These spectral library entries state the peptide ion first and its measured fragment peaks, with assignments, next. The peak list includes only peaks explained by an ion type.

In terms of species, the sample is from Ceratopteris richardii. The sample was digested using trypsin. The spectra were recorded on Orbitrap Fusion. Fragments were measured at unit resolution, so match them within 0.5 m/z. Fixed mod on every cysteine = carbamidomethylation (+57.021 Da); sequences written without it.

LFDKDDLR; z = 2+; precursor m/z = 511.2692
261.06 3 b2
271.07 3 y2-NH3
288.11 86 y2
376.16 5 b3
381.21 9 y6++
454.77 12 y7++
502.30 16 parent-H2O++
518.10 3 y4
519.14 1 y4 iso1
619.12 3 b5
620.07 2 b5 iso1
646.15 11 y5
647.21 3 y5 iso1
734.12 100 b6
735.10 34 b6 iso1
761.16 25 y6
762.19 10 y6 iso1
Match probability: 0.99

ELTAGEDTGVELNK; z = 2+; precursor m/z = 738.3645
261.12 9 y2
326.11 5 b3-H2O
374.31 12 y3
397.20 11 b4-H2O
503.27 42 y4
504.26 9 y4 iso1
583.25 10 b6-H2O
584.16 4 b6-H2O iso1
602.37 23 y5
603.20 7 y5 iso1
617.34 46 y12++
659.33 23 y6
660.35 5 y6 iso1
716.28 6 b7
728.93 100 parent-H2O++
760.32 17 y7
799.28 14 b8-H2O
856.48 4 b9-H2O
874.35 6 b9
875.44 32 y8
876.44 13 y8 iso1
955.36 19 b10-H2O
956.46 6 b10-H2O iso1
973.42 23 b10
987.46 9 y9-NH3
1004.54 22 y9
1005.45 10 y9 iso1
1043.45 4 y10-H2O
1061.43 63 y10
1062.44 20 y10 iso1
1084.50 11 b11-H2O
1102.48 13 b11
1103.48 7 b11 iso1
1132.52 32 y11
1133.61 11 y11 iso1
1197.59 11 b12-H2O
1215.58 11 b12
1233.58 12 y12
1234.55 8 y12 iso1
1329.62 10 b13
1330.56 5 b13 iso1
Match probability: 0.99

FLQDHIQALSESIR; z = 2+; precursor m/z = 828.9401
375.23 9 y3
504.23 14 y4 or b4
577.29 26 y10++ or b10++
591.24 32 y5
592.14 10 y5 iso1
613.16 10 a5
634.87 7 y11++
641.18 25 b5
642.04 12 b5 iso1
698.82 24 y12++
704.24 28 y6
705.35 13 y6 iso1
726.11 17 a6
754.15 48 b6
775.31 36 y7
776.12 14 y7 iso1
820.02 52 parent-H2O++
882.22 15 b7
886.29 11 y8-NH3
903.25 100 y8
904.18 56 y8 iso1
935.27 9 b8-H2O
953.25 46 b8
954.25 15 b8 iso1
1016.33 45 y9
1017.32 26 y9 iso1
1066.33 24 b9
1067.32 17 b9 iso1
1153.33 38 y10
1154.31 23 y10 iso1
1268.42 23 y11
1269.41 17 y11 iso1
Match probability: 0.99